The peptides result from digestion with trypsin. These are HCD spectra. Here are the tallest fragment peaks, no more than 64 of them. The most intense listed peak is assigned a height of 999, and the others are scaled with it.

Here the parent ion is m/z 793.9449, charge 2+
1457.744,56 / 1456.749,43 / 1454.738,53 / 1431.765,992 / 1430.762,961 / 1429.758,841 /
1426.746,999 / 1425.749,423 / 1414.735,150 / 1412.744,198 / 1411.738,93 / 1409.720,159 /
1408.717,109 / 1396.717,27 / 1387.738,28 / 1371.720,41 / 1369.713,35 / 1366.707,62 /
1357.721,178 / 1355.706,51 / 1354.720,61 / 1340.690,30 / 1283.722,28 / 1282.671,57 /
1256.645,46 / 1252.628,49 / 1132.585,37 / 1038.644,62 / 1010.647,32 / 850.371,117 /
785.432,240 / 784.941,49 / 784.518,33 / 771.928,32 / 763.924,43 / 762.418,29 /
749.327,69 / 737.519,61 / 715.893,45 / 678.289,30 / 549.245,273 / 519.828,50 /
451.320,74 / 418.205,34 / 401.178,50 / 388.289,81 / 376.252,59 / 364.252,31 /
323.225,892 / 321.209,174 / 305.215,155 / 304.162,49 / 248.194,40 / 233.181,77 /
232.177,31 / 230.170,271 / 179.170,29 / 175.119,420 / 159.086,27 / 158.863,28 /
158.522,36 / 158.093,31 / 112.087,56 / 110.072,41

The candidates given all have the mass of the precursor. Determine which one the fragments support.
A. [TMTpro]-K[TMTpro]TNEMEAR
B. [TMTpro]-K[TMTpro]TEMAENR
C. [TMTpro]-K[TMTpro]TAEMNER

Candidate C.

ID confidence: confident, 99%
Annotation: y1 (175.119), y2 (304.162), y3 (418.205), y4 (549.245), y5 (678.289), y6 (749.327), y7 (850.371), b1 (737.519), b4 (1038.644), b4^2 (519.828), b6 (1283.722), y1-NH3 (158.093), y3-NH3 (401.178), a4 (1010.647), precursor-H2O^2 (784.941), precursor-NH3^2 (785.432), R-NH3 immonium (112.087), cleaved tag (305.215)